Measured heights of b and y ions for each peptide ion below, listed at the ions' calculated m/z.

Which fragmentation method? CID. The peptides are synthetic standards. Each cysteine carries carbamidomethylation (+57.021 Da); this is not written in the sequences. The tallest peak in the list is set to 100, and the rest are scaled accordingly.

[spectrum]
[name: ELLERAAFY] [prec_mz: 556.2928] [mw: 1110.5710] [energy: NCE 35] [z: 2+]
> [182.081,51] "y1+"
> [243.134,12] "b2+"
> [329.150,100] "y2+"
> [356.218,7] "b3+"
> [392.222,3] "b7++"
> [400.187,8] "y3+"
> [435.229,12] "y7++"
> [465.756,43] "b8++"
> [471.224,6] "y4+"
> [485.261,5] "b4+"
> [491.771,2] "y8++"
> [627.325,19] "y5+"
> [641.362,6] "b5+"
> [712.399,6] "b6+"
> [756.367,19] "y6+"
> [783.436,51] "b7+"
> [869.452,27] "y7+"
> [930.504,46] "b8+"

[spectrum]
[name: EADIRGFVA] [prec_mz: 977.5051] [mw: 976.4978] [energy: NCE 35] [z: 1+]
> [429.198,1] "b4+"
> [549.314,1] "y5+"
> [585.299,3] "b5+"
> [662.398,100] "y6+"
> [777.425,3] "y7+"
> [789.389,2] "b7+"
> [848.462,6] "y8+"
> [888.457,7] "b8+"

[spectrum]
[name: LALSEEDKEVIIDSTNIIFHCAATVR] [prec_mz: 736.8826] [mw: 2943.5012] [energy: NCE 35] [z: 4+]
> [298.213,2] "b3+"
> [358.855,2] "y9+++"
> [375.235,2] "y3+"
> [385.245,2] "b4+"
> [407.703,4] "y7++"
> [443.729,2] "b8++"
> [446.272,5] "y4+"
> [481.237,5] "y8++"
> [508.251,2] "b9++"
> [514.287,3] "b5+"
> [517.309,3] "y5+"
> [535.600,2] "y14+++"
> [537.779,13] "y9++"
> [557.785,19] "b10++"
> [573.294,21] "y15+++"
> [594.321,8] "y10++"
> [610.989,8] "y16+++"
> [614.327,43] "b11++"
> [643.330,1] "b6+"
> [644.012,6] "y17+++"
> [651.343,13] "y11++"
> [670.869,26] "b12++"
> [677.340,5] "y6+"
> [701.867,15] "y12++"
> [728.383,37] "b13++"
> [729.725,3] "y19+++"
> [745.383,10] "y13++"
> [758.357,2] "b7+"
> [768.067,2] "y20+++"
> [802.896,100] "y14++"
> [814.399,3] "y7+"
> [822.422,2] "b15++"
> [833.753,7] "b22+++"
> [857.432,7] "b23+++"
> [859.438,78] "y15++"
> [879.444,3] "b16++"
> [883.106,17] "y23+++"
> [886.452,3] "b8+"
> [891.114,3] "b24+++"
> [915.980,31] "y16++"
> [920.801,5] "y24+++"
> [924.137,3] "b25+++"
> [935.986,13] "b17++"
> [944.480,3] "y25+++"
> [961.467,6] "y8+"
> [965.514,4] "y17++"
> [992.528,6] "b18++"
> [1015.494,12] "b9+"
> [1030.036,1] "y18++"
> [1066.062,1] "b19++"
> [1074.551,2] "y9+"
> [1114.563,34] "b10+"
> [1214.607,1] "b21++"
> [1216.118,1] "y21++"
> [1227.647,19] "b11+"

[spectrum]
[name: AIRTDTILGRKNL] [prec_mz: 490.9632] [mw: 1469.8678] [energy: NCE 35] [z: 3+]
> [185.128,5] "b2+"
> [246.145,3] "y2+"
> [294.185,12] "y5++"
> [329.680,8] "b6++"
> [341.230,8] "b3+"
> [350.727,53] "y6++"
> [374.240,7] "y3+"
> [386.222,3] "b7++"
> [407.269,10] "y7++"
> [442.277,10] "b4+"
> [457.793,72] "y8++"
> [471.274,10] "b9++"
> [515.306,2] "y9++"
> [530.341,5] "y4+"
> [549.325,5] "b10++"
> [557.304,50] "b5+"
> [565.830,7] "y10++"
> [587.362,100] "y5+"
> [613.372,45] "b11++"
> [643.881,10] "y11++"
> [658.352,77] "b6+"
> [670.394,30] "b12++"
> [700.446,100] "y6+"
> [771.436,65] "b7+"
> [813.531,3] "y7+"
> [884.520,2] "b8+"

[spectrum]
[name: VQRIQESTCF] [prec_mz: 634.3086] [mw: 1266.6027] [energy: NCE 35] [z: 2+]
> [228.134,4] "b2+"
> [326.117,56] "y2+"
> [384.235,21] "b3+"
> [421.230,1] "b7++"
> [427.165,16] "y3+"
> [471.754,5] "b8++"
> [497.319,29] "b4+"
> [514.197,24] "y4+"
> [520.745,4] "y8++"
> [551.769,77] "b9++"
> [584.774,6] "y9++"
> [625.378,100] "b5+"
> [643.239,7] "y5+"
> [754.421,68] "b6+"
> [771.298,15] "y6+"
> [841.453,34] "b7+"
> [884.382,15] "y7+"
> [942.500,70] "b8+"
> [1040.483,15] "y8+"
> [1102.531,6] "b9+"

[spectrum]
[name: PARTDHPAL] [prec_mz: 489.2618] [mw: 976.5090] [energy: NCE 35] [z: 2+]
> [169.097,12] "b2+"
> [203.139,2] "y2+"
> [300.192,44] "y3+"
> [325.198,2] "b3+"
> [339.670,6] "b6++"
> [388.196,29] "b7++"
> [423.714,100] "b8++"
> [437.251,3] "y4+"
> [541.273,14] "b5+"
> [678.332,84] "b6+"

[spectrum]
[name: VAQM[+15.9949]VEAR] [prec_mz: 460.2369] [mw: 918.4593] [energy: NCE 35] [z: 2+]
> [171.113,8] "b2+"
> [175.119,6] "y1+"
> [246.156,18] "y2+"
> [299.171,6] "b3+"
> [375.199,100] "y3+"
> [410.703,41] "y7++"
> [446.207,10] "b4+"
> [474.267,14] "y4+"
> [545.275,9] "b5+"
> [621.302,29] "y5+"
> [674.318,8] "b6+"
> [745.355,5] "b7+"
> [749.361,26] "y6+"
> [820.398,7] "y7+"

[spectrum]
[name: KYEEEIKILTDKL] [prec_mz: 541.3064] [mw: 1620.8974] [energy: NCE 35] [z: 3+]
> [211.108,1] "b3++"
> [260.197,11] "y2+"
> [275.629,2] "b4++"
> [292.166,2] "b2+"
> [295.181,5] "y5++"
> [340.150,3] "b5++"
> [351.723,3] "y6++"
> [375.224,3] "y3+"
> [396.692,2] "b6++"
> [415.771,7] "y7++"
> [421.208,5] "b3+"
> [460.740,5] "b7++"
> [472.313,31] "y8++"
> [476.271,28] "y4+"
> [517.282,18] "b8++"
> [550.251,2] "b4+"
> [573.824,6] "b9++"
> [589.356,20] "y5+"
> [601.356,7] "y10++"
> [624.348,3] "b10++"
> [665.877,9] "y11++"
> [679.293,19] "b5+"
> [681.861,31] "b11++"
> [702.440,20] "y6+"
> [745.909,100] "b12++"
> [747.409,83] "y12++"
> [792.377,14] "b6+"
> [830.535,3] "y7+"
> [920.472,6] "b7+"

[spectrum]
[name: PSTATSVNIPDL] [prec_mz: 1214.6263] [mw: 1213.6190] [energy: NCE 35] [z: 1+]
> [458.225,6] "b5+"
> [545.257,1] "b6+"
> [644.325,5] "b7+"
> [670.377,1] "y6+"
> [757.409,1] "y7+"
> [758.368,11] "b8+"
> [871.452,100] "b9+"
> [968.505,1] "b10+"
> [1083.532,18] "b11+"

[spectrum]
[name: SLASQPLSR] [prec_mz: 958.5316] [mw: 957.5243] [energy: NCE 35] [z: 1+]
> [272.160,2] "b3+"
> [359.193,6] "b4+"
> [472.288,100] "y4+"
> [487.251,6] "b5+"
> [584.304,6] "b6+"
> [600.346,17] "y5+"
> [687.378,10] "y6+"
> [697.388,6] "b7+"
> [758.416,27] "y7+"
> [784.420,12] "b8+"
> [871.500,10] "y8+"

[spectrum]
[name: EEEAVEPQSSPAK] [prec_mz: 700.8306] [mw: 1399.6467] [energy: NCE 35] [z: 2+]
> [259.092,2] "b2+"
> [315.203,7] "y3+"
> [388.135,4] "b3+"
> [402.235,6] "y4+"
> [459.172,5] "b4+"
> [489.267,5] "y5+"
> [507.267,2] "y10++"
> [558.241,24] "b5+"
> [571.788,4] "y11++"
> [636.309,2] "y12++"
> [687.283,19] "b6+"
> [714.378,76] "y7+"
> [843.421,100] "y8+"
> [912.395,2] "b8+"
> [942.489,21] "y9+"
> [999.427,3] "b9+"
> [1013.526,10] "y10+"
> [1086.459,4] "b10+"
> [1142.569,5] "y11+"
> [1254.548,1] "b12+"

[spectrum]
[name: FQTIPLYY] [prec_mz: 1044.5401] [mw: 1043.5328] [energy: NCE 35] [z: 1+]
> [345.145,10] "y2+"
> [490.266,2] "b4+"
> [555.281,100] "y4+"
> [587.319,1] "b5+"
> [668.365,3] "y5+"
> [700.403,4] "b6+"
> [769.413,2] "y6+"
> [863.466,24] "b7+"

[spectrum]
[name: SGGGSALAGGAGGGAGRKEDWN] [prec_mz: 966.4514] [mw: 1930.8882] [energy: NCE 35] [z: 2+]
> [530.257,3] "b7+"
> [601.294,4] "b8+"
> [658.315,2] "b9+"
> [666.308,3] "y14++"
> [685.350,3] "b18++"
> [691.305,3] "y5+"
> [701.827,4] "y15++"
> [715.337,1] "b10+"
> [749.871,19] "b19++"
> [758.369,8] "y16++"
> [786.374,4] "b11+"
> [793.887,7] "y17++"
> [807.385,100] "b20++"
> [837.403,2] "y18++"
> [843.396,2] "b12+"
> [847.406,2] "y6+"
> [865.914,2] "y19++"
> [894.425,11] "y20++"
> [900.417,24] "b13+"
> [904.427,4] "y7+"
> [922.935,1] "y21++"
> [957.438,6] "b14+"
> [975.464,2] "y8+"
> [1032.486,3] "y9+"
> [1085.497,3] "b16+"
> [1089.507,5] "y10+"
> [1146.529,13] "y11+"
> [1217.566,5] "y12+"
> [1241.598,8] "b17+"
> [1274.587,7] "y13+"
> [1331.609,24] "y14+"
> [1369.693,4] "b18+"
> [1402.646,18] "y15+"
> [1498.736,3] "b19+"
> [1515.730,4] "y16+"
> [1613.763,3] "b20+"